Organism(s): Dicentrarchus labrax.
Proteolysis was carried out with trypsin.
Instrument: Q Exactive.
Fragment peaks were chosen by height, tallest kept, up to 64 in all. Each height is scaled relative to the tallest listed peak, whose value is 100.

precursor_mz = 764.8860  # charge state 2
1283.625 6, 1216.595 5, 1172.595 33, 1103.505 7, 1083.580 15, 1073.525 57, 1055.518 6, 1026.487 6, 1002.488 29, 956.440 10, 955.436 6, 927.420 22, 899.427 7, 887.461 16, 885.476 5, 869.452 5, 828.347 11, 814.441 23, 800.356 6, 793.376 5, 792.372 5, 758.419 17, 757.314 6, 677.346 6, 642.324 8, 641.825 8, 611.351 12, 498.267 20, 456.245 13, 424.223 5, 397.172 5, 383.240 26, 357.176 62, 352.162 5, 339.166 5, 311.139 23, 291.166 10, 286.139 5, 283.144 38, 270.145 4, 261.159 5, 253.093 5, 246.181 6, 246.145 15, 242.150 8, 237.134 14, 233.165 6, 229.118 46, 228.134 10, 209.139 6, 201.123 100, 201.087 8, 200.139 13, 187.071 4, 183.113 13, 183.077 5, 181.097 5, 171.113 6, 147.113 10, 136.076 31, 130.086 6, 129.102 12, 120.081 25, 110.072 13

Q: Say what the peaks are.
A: a2 201.123 | b3 357.176 | y9 1073.525 | b2 229.118 | y10 1172.595 | y8 1002.488 | y3 383.240 | immonium F 120.081 | y4 498.267 | y6 758.419 | y7 887.461 | internal HV 237.134 | immonium H 110.072 | b4 456.245 | internal QV-CO 200.139 | y1-H2O 129.102 | y5 611.351 | internal QV 228.134 | y1 147.113 | internal LQ 242.150 | y11-H2O++ isotope 642.324 | y11-H2O++ 641.825 | y9-H2O 1055.518 | y1-NH3 130.086 | y11-NH3 1283.625 | y2 246.181 | internal FL-CO 233.165 | internal HV-CO 209.139 | internal VA 171.113 | y7-H2O 869.452 | internal DHV 352.162 | b3-H2O 339.166 | internal FL 261.159 | internal DH 253.093 | internal VAD 286.139 | internal AD 187.071

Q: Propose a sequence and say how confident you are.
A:
#1 DLQVADEFLDHVK	99%

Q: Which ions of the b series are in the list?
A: b2, b3 and b4.